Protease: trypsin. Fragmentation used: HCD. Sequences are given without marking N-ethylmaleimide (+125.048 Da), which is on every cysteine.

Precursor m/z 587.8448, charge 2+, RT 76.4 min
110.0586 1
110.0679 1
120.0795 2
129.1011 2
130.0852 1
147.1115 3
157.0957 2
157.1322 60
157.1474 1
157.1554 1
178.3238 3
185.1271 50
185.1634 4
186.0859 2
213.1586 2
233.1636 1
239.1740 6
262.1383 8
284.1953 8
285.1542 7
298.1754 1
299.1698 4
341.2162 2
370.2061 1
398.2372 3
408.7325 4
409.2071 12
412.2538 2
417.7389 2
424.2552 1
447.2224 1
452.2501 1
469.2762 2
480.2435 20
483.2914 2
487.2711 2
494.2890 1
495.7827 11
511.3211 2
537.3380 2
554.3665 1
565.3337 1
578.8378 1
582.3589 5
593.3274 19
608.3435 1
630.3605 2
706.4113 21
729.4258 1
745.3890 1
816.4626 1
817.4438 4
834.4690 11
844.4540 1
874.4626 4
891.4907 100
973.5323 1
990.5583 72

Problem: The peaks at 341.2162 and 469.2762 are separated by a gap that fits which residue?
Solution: The spacing comes out at 128.0600. That corresponds to glutamine (Q), residue mass 128.0586.

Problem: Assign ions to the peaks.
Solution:
- y8, 891.4907
- y9, 990.5583
- a2, 157.1322
- b2, 185.1271
- y6, 706.4113
- y4, 480.2435
- y5, 593.3274
- y3, 409.2071
- y9++, 495.7827
- y7, 834.4690
- b3, 284.1953
- y2, 262.1383
- VGQ internal, 285.1542
- b6, 582.3589
- y8-NH3, 874.4626
- y7-NH3, 817.4438
- y7-H2O++, 408.7325
- LV-CO internal, 185.1634
- GQL internal, 299.1698
- y1, 147.1115
- LVGQ internal, 398.2372
- y9-NH3++, 487.2711
- y7++, 417.7389
- b5, 469.2762
- y1-H2O, 129.1011
- VG internal, 157.0957
- GQ internal, 186.0859
- GQLL internal, 412.2538
- immonium F, 120.0795
- LV internal, 213.1586
- b4, 341.2162
- b6-NH3, 565.3337
- y9-NH3, 973.5323
- precursor-H2O++, 578.8378
- b5-NH3, 452.2501
- y1-NH3, 130.0852
- y7-H2O, 816.4626
- LAFD internal, 447.2224
- a6, 554.3665

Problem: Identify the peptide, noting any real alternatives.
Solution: ALVGQLLAFDK (prob. 99%)

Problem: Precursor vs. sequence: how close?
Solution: We calculate m/z 587.8452, so the error is -0.6 ppm.